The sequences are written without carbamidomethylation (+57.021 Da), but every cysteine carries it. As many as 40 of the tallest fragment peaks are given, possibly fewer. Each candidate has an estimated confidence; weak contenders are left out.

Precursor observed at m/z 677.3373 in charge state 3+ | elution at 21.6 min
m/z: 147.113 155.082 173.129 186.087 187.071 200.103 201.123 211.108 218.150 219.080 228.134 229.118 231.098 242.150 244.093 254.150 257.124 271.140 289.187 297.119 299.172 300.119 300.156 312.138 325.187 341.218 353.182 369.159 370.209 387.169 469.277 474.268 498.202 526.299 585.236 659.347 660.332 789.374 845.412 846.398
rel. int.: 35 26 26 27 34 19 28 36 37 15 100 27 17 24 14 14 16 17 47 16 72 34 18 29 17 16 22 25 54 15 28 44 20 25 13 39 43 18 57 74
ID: VQAAVGPMTESLGEGQ(+0.98)GQAAK (0.80) or VQAAVGPMTESLGEGQGQAAK isolated at M+1 (0.10)
Deamidation and a 13C precursor both add about 1 Da.
Precursor neutral mass: 2028.990 Da
Peaks accounted for for the first candidate: 228.134 (b2) | 846.398 (y9) | 299.172 (b3) | 370.209 (b4) | 289.187 (y3) | 474.268 (y5) | 660.332 (y7) | 218.150 (y2) | 211.108 (b2-NH3) | 147.113 (y1) | 187.071 (int. GE) | 201.123 (y2-NH3) | 469.277 (b5) | 186.087 (int. GQ) | 155.082 (int. GP) | 526.299 (b6) | 242.150 (int. AAV) | 353.182 (b4-NH3) | 200.103 (int. QA) | 300.156 (int. LGE) | 789.374 (y8) | 231.098 (int. TE) | 271.140 (int. QAA) | 325.187 (int. AVGP) | 257.124 (int. GQA) | 387.169 (int. GPMT) | 244.093 (int. GEG) | 254.150 (int. VGP)

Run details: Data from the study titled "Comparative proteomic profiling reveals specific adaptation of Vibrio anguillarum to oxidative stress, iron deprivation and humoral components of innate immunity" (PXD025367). The study examines how the fish pathogen Vibrio anguillarum adapts its proteome to conditions mimicking vibriosis: growth phase, oxidative stress, iron limitation and exposure to salmon serum (complement). Cell pellets and secretomes were profiled by label-free proteomics. Conditions of this sample: organism: Vibrio anguillarum. The proteins underwent trypsin digestion. Spectra from Q Exactive, fragmentation method HCD.